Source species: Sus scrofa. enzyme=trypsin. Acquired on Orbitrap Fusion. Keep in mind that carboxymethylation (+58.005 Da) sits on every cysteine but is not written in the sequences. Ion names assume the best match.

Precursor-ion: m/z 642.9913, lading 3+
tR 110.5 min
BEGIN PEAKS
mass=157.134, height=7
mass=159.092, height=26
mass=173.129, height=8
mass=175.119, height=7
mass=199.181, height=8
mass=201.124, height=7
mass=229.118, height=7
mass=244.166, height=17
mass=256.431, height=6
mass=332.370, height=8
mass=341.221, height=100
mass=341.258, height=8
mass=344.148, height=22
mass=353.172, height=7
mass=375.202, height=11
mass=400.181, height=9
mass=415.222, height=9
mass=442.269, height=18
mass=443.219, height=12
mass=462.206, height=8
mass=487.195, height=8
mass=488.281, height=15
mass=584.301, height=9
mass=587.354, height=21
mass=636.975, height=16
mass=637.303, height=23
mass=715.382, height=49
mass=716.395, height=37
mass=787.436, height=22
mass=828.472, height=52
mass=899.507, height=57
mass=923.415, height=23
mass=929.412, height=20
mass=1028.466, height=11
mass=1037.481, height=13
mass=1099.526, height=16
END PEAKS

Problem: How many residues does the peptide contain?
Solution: A total of 17 residues.

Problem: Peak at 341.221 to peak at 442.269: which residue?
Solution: That is a gap of 101.048, so it matches threonine (T) (residue mass 101.048).

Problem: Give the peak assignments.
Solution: 244.166 [y2], 341.221 [y3], 442.269 [y4], 715.382 [y6], 828.472 [y7], 899.507 [y8], 229.118 [b2], 344.148 [b3], 443.219 [b4], 929.412 [b8], 1028.466 [b9], 1099.526 [b10], 201.124 [a2], 415.222 [a4], 487.195 [int WGEN], 159.092 [immonium W]

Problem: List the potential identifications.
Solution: IDDVWGENVALSWTPPK
Probability: 99%

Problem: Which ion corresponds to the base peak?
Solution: For m/z 341.221, the assignment is y3: the last 3 residues (PPK), charge 1+.

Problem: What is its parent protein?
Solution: Myosin-binding protein C, slow-type (MYBPC1, A0A4X1T308), residues 1015 to 1031 (shared; other genes: 10).

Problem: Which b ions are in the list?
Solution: b2, b3, b4, b8, b9 and b10.

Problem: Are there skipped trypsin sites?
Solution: None present.